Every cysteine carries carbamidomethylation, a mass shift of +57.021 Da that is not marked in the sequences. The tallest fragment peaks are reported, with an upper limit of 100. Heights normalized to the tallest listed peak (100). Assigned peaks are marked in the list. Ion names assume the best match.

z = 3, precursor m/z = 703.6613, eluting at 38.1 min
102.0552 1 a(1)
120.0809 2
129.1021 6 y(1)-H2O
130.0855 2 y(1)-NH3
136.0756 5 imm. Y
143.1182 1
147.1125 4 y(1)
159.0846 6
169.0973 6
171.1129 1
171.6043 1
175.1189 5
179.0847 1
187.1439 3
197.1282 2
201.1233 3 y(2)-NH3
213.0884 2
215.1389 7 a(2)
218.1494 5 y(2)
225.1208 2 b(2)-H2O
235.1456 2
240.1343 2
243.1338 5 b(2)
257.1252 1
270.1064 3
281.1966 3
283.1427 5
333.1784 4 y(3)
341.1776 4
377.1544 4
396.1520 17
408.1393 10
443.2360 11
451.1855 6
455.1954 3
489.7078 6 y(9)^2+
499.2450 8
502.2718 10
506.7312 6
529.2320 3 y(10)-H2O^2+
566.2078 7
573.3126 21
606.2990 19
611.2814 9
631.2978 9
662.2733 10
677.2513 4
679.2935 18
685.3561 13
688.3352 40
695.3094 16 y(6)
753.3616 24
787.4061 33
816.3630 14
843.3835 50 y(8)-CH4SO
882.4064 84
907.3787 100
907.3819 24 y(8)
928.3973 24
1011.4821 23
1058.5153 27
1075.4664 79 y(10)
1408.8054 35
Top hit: EIIGTYEDIPAPDM(+15.99)NTDAK, very likely
Modified residues: oxidation on M14
Chemical formula: C90H141N21O35S
Share of listed intensity explained: 26%
Protein: Glutamate dehydrogenase (CHLRE_05g232150v5, A0A2K3DS23)
Taxon: Chlamydomonas reinhardtii
Residues whose order the peaks leave open: E1-I2, I3-I9, P12-D13, M14-T16

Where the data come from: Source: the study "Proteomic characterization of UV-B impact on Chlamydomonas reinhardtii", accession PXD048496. Source species: Chlamydomonas reinhardtii. Sample conditions: material: cells, membrane-enriched pellet; treatment: UV-B; time: 16 h; medium: High Salt Medium. Proteolysis: trypsin. Mass spectrometer: Q Exactive HF.